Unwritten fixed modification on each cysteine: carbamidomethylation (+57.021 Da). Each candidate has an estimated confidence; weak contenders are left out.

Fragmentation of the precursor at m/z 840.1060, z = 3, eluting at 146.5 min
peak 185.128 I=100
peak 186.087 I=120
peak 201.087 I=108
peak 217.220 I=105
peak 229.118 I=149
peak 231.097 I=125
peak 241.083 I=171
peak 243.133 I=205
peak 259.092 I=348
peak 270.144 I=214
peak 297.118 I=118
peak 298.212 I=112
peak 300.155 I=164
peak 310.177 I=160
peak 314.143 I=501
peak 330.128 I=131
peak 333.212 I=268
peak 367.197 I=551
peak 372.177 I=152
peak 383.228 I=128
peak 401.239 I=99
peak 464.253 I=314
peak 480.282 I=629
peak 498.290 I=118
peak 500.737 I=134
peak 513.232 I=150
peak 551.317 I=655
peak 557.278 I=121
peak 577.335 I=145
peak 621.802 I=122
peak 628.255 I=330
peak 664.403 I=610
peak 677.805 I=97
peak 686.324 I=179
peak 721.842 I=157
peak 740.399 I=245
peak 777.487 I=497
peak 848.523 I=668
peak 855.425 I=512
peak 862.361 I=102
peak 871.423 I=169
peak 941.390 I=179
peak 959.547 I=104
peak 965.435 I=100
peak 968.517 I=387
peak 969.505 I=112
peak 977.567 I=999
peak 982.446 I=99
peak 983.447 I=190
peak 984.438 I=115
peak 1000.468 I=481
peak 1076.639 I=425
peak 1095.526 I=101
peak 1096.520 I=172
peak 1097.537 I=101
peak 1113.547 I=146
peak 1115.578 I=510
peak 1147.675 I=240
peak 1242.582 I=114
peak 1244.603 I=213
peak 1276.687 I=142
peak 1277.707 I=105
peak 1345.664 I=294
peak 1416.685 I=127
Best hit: VSTINNNQELEEAVEALLALGYK
Confidence: very high, 99%
Calculated monoisotopic mass: 2517.2962 Da
Error: -0.0 ppm
Cleavages seen: 14 of 22
From protein: Holliday junction branch migration complex subunit RuvA (ruvA, Q8CWW3)
Species: Streptococcus mutans
Measured neutral mass: 2517.296 Da
Stretches of unproven order: V1-I4, N5-Q8, Y22-K23
Assignments:
peak 185.128 I=100 int AL
peak 186.087 I=120 unassigned
peak 201.087 I=108 int EA
peak 217.220 I=105 unassigned
peak 229.118 I=149 int VE
peak 231.097 I=125 int EE-CO
peak 241.083 I=171 int EE-H2O
peak 243.133 I=205 int EL
peak 259.092 I=348 int EE
peak 270.144 I=214 b3-H2O
peak 297.118 I=118 unassigned
peak 298.212 I=112 int ALL
peak 300.155 I=164 int EAV
peak 310.177 I=160 y2
peak 314.143 I=501 unassigned
peak 330.128 I=131 int EEA
peak 333.212 I=268 unassigned
peak 367.197 I=551 y3
peak 372.177 I=152 int ELE
peak 383.228 I=128 b4-H2O
peak 401.239 I=99 b4
peak 464.253 I=314 unassigned
peak 480.282 I=629 y4
peak 498.290 I=118 unassigned
peak 500.737 I=134 unassigned
peak 513.232 I=150 unassigned
peak 551.317 I=655 y5
peak 557.278 I=121 unassigned
peak 577.335 I=145 unassigned
peak 621.802 I=122 unassigned
peak 628.255 I=330 unassigned
peak 664.403 I=610 y6
peak 677.805 I=97 unassigned
peak 686.324 I=179 unassigned
peak 721.842 I=157 unassigned
peak 740.399 I=245 unassigned
peak 777.487 I=497 y7
peak 848.523 I=668 y8
peak 855.425 I=512 unassigned
peak 862.361 I=102 unassigned
peak 871.423 I=169 b8
peak 941.390 I=179 unassigned
peak 959.547 I=104 y9-H2O
peak 965.435 I=100 unassigned
peak 968.517 I=387 unassigned
peak 969.505 I=112 unassigned
peak 977.567 I=999 y9
peak 982.446 I=99 unassigned
peak 983.447 I=190 b9-NH3
peak 984.438 I=115 unassigned
peak 1000.468 I=481 b9
peak 1076.639 I=425 y10
peak 1095.526 I=101 unassigned
peak 1096.520 I=172 b10-NH3
peak 1097.537 I=101 unassigned
peak 1113.547 I=146 b10
peak 1115.578 I=510 unassigned
peak 1147.675 I=240 y11
peak 1242.582 I=114 unassigned
peak 1244.603 I=213 unassigned
peak 1276.687 I=142 unassigned
peak 1277.707 I=105 unassigned
peak 1345.664 I=294 unassigned
peak 1416.685 I=127 unassigned
Probably mixed in: NAQPASQEDYATEFLDYIMSVK (3+), giving b2 186.09, b3 314.14, y3 333.21, y4 464.25, y5 577.34, y6 740.40, y7 855.43, b9 941.39, y8 968.52, y9 1115.58, y11 1345.66

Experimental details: The sample was sourced from Streptococcus mutans serotype C. Sample conditions: material: cytoplasmic membrane; medium: Terleckyj defined medium; genotype: srtA deletion. Protease: trypsin. The peptides were measured on Q Exactive HF.